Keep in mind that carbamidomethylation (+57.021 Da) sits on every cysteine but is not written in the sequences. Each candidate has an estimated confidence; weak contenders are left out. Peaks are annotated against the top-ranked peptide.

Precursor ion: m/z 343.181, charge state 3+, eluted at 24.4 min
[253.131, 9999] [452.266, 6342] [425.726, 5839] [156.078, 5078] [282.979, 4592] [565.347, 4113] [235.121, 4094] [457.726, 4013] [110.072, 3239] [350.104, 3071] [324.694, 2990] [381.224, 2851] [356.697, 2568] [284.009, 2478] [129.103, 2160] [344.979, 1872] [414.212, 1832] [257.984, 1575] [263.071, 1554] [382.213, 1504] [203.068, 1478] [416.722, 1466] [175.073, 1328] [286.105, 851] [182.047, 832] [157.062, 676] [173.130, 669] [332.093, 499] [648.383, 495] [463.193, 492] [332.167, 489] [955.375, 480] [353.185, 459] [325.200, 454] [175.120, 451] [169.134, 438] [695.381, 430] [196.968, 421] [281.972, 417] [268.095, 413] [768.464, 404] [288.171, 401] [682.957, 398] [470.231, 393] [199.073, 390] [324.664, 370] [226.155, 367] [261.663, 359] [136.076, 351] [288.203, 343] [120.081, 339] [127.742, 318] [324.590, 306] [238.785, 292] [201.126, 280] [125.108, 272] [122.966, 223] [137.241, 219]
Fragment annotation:
Imm-H 110.072
y(1) 156.078
a(2) 173.130
internal-SD-CO 175.073
b(2) 201.126
internal-SD 203.068
internal-KP 226.155
y(2)-H2O 235.121
y(2) 253.131
internal-DM[Oxidation] 263.071
internal-SDM[Oxidation]-H2O 332.093
internal-M[Oxidation]LA 332.167
internal-SDM[Oxidation] 350.104
y(6)++ 356.697
y(3) 381.224
y(7)-CH4SO++ 382.213
y(7)++ 414.212
y(8)-CH4SO++ 425.726
y(4) 452.266
y(8)++ 457.726
b(4) 463.193
y(5) 565.347
y(6)-CH4SO 648.383
Proposed sequence: LSDM[Oxidation]LAKPH
Confidence: 0.99
PTMs: oxidation on M4
Chemical formula: C44H74N12O14S
Bond coverage: 8 of 8
Protein: Pleckstrin homology domain-containing family G member 5 (PLEKHG5, O94827)
Residues: 477-485
Species: Homo sapiens
Observed mass: 1026.521 Da

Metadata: Organism of origin: Homo sapiens. Fragmentation technique: HCD.